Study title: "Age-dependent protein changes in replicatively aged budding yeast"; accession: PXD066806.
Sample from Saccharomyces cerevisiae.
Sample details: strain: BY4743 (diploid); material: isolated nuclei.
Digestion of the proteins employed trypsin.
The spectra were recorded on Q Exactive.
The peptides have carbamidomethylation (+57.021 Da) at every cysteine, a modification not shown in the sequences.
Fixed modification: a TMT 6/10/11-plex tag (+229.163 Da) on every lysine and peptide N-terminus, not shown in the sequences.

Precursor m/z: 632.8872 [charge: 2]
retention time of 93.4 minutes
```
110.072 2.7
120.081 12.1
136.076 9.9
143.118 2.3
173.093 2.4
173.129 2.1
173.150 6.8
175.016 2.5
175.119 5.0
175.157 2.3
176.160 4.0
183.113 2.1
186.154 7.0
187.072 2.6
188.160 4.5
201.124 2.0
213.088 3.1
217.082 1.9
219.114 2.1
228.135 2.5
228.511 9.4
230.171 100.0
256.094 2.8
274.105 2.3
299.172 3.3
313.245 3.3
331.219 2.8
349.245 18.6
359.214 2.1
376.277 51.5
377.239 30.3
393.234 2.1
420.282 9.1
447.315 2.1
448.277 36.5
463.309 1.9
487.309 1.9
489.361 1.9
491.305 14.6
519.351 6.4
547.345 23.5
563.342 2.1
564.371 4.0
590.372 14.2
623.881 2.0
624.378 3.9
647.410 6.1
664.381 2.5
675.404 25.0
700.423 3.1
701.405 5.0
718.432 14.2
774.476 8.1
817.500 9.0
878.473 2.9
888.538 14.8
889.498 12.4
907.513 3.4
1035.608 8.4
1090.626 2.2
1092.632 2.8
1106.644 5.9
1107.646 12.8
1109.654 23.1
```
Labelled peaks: y1 at 376.277 | y2 at 491.305 | y3 at 590.372 | y4 at 718.432 | y5 at 817.500 | y6 at 888.538 | b1 at 377.239 | b2 at 448.277 | b3 at 547.345 | b4 at 675.404 | b5 at 774.476 | b6 at 889.498 | y4-H2O at 700.423 | y4-NH3 at 701.405 | a1 at 349.245 | a2 at 420.282 | a3 at 519.351 | a4 at 647.410 | prec-H2O++ at 623.881 | prec-NH3++ at 624.378 | internal VQ at 228.135 | internal AVQ at 299.172 | F immonium at 120.081 | cleaved tag at 230.171
Candidate: FAVQVDK 0.99
Molecular formula: C53[13C]8H99N11[15N]2O15; Calculated monoisotopic mass: 1263.7593 Da; Precursor error: +0.5 ppm; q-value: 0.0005; Neutral mass: 1263.760 Da